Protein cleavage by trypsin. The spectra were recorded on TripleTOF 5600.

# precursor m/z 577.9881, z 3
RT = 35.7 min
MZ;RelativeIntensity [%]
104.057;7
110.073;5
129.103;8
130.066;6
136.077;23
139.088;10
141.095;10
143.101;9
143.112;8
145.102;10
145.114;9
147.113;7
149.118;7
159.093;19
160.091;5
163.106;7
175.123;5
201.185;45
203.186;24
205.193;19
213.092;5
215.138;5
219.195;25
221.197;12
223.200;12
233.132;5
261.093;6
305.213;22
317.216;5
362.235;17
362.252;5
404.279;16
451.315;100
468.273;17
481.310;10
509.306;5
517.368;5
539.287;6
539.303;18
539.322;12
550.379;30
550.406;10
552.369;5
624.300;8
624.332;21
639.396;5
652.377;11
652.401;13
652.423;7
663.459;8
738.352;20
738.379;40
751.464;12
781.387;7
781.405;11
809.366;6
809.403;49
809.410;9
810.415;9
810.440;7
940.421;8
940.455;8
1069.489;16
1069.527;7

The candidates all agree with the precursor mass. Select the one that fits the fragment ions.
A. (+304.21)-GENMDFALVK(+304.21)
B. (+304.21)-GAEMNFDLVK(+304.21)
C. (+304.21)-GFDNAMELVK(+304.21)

Choice C, (+304.21)-GFDNAMELVK(+304.21). b and y ions matched: 5 for A, 5 for B and 10 for C.

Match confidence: 0.99
Annotated peaks: 451.32 (y1); 550.38 (y2); 663.46 (y3); 362.24 (b1); 509.31 (b2); 624.33 (b3); 738.38 (b4); 809.41 (b5); 940.46 (b6); 1069.49 (b7); 481.31 (a2); 305.21 (whole tag); 810.42 (b5 isotope)